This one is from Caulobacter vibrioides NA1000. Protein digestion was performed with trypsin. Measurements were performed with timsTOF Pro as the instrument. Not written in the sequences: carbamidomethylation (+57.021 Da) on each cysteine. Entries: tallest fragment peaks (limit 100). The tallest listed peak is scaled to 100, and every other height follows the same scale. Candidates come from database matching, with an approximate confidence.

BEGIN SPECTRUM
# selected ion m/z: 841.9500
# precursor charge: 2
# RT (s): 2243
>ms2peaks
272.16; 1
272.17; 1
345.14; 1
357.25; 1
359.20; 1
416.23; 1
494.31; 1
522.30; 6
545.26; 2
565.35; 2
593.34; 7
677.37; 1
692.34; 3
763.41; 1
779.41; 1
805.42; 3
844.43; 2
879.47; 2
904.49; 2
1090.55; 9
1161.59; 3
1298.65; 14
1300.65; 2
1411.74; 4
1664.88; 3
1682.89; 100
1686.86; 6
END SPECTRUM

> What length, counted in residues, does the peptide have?
It has 16 residues.

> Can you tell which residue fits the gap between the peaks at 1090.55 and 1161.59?
Gap of 71.04 observed, consistent with residue mass 71.04 for alanine (A).

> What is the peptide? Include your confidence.
ASIIHAGEVLFEGSPR
Probability: 99%

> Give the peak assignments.
m/z 272.17: y2
m/z 359.20: y3
m/z 416.23: y4
m/z 545.26: y5
m/z 692.34: y6
m/z 805.42: y7
m/z 904.49: y8
m/z 1090.55: y10
m/z 1161.59: y11
m/z 1298.65: y12
m/z 272.16: b3
m/z 522.30: b5
m/z 593.34: b6
m/z 779.41: b8
m/z 1411.74: b14
m/z 494.31: a5
m/z 565.35: a6
m/z 1682.89: p